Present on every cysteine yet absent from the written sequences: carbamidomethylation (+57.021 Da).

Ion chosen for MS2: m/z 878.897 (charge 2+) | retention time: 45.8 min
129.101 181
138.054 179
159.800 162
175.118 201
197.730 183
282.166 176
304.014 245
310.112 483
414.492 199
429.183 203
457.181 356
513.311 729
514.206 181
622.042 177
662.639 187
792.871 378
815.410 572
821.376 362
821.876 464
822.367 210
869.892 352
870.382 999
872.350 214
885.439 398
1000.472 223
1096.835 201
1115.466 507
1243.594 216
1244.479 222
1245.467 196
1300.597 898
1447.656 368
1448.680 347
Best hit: DGHFGKDDNEEPQLR (prob. 0.99)
Modifications: none
Calculated monoisotopic mass: 1755.7812 Da
Matched intensity: 66%
Backbone bonds with an ion: 9 of 14
Protein match: Molybdopterin-dependent oxidoreductase (JAZ07_09075, A0A9E4P588)
Position in protein: 99-113
Neutral mass: 1755.779 Da
Fragment annotation:
175.118  y1+
513.311  y4+
885.439  y7+
1000.472  y8+
1243.594  y10+
1300.597  y11+
1447.656  y12+
792.871  y13++
821.376  y14++
310.112  b3+
457.181  b4+
514.206  b5+
872.350  b8+
1244.479  b11+
429.183  a4+
869.892  p-H2O++
870.382  p-NH3++
821.876  y14++ isotope

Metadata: Sample details: organism: Loripes orbiculatus with symbionts (Candidatus Thiodiazotropha taylori, Shewanella sp.); material: gill tissue; setting: intertidal seagrass sediment. The digestion used trypsin. Spectra were recorded on Q Exactive HF using HCD fragmentation.